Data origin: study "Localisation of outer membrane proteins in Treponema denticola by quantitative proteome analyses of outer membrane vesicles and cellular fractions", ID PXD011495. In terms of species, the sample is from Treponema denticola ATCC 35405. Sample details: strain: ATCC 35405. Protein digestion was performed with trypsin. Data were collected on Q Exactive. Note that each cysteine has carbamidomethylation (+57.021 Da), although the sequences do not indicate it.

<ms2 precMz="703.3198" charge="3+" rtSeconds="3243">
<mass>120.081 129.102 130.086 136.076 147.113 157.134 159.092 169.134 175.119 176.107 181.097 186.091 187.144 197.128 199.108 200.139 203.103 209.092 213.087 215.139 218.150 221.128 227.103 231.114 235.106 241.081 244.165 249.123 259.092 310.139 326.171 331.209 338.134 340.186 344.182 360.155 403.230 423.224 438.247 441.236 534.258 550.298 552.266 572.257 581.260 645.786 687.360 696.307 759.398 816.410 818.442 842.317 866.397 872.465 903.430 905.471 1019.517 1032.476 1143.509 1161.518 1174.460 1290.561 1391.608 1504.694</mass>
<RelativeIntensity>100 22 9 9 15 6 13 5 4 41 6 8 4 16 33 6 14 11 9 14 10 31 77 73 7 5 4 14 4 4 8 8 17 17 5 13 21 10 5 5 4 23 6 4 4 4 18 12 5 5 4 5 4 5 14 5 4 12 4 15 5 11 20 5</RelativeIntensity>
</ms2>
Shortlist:
1. FTEPEITEEESEHFGQAK - 99%
Theoretical neutral mass: 2106.9382 Da
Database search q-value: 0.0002
Annotation:
120.081 → F immonium
129.102 → y1-H2O
130.086 → y1-NH3
147.113 → y1
187.144 → int(IT-CO)
197.128 → int(IT-H2O)
199.108 → int(EP-CO)
200.139 → y2-H2O
209.092 → int(EP-H2O)
215.139 → int(IT)
218.150 → y2
221.128 → a2
227.103 → int(EP)
231.114 → b2-H2O
241.081 → int(EE-H2O)
249.123 → b2
259.092 → int(EE)
340.186 → int(PEI)
344.182 → y6++
360.155 → b3-H2O
403.230 → y4
441.236 → int(PEIT)
550.298 → y5
572.257 → y10-H2O++
581.260 → y10++
645.786 → y11++
687.360 → y6
696.307 → y12++
903.430 → y8
1032.476 → y9
1143.509 → y10-H2O
1161.518 → y10
1290.561 → y11
1391.608 → y12
1504.694 → y13